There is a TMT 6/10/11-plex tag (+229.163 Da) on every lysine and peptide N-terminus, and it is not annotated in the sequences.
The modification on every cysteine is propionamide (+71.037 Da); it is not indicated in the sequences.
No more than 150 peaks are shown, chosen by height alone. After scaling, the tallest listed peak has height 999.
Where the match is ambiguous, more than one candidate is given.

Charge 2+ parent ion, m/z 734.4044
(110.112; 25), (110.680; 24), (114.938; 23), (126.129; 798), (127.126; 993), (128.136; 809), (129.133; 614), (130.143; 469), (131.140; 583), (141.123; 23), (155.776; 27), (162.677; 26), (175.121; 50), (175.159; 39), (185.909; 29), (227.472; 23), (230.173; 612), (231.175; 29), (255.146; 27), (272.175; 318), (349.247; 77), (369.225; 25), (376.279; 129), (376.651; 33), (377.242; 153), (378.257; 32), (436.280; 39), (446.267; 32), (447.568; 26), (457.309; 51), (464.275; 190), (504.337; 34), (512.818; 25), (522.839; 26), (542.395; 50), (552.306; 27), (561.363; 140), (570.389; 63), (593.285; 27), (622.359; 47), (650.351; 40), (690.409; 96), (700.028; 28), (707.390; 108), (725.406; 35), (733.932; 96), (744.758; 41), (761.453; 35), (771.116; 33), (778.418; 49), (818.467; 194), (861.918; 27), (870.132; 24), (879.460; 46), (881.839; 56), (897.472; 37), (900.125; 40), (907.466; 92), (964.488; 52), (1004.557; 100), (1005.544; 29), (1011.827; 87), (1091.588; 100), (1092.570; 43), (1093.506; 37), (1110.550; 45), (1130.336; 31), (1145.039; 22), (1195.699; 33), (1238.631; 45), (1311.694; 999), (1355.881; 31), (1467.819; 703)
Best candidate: FSWGAEGQK
ID confidence: confident
Mods: only the fixed ones | Molecular formula: C62[13C]8H104N14[15N]2O18 | Calculated monoisotopic mass: 1466.7924 Da | Share of listed intensity explained: 72% | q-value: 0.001 | Neutral mass: 1466.794 Da | Stretches of unproven order: none
Peak identities: 126.129: reporter ion, 127.126: reporter ion, 128.136: reporter ion, 129.133: reporter ion, 130.143: reporter ion, 131.140: reporter ion, 230.173: cleaved tag, 231.175: cleaved tag 13C, 349.247: a1, 376.279: y1, 377.242: b1, 436.280: a2, 446.267: b2-H2O, 464.275: b2, 504.337: y2, 561.363: y3, 622.359: a3, 650.351: b3, 690.409: y4, 707.390: b4, 725.406: precursor-H2O²⁺, 761.453: y5, 778.418: b5, 818.467: y6, 907.466: b6, 964.488: b7, 1004.557: y7, 1091.588: y8, 1467.819: precursor

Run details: Sample origin: Mus musculus. Digestion of the proteins employed trypsin. For these measurements the instrument was LTQ Orbitrap Velos. The peak lists were processed by MaxQuant, which moves fragments of known charge to their 1+ m/z.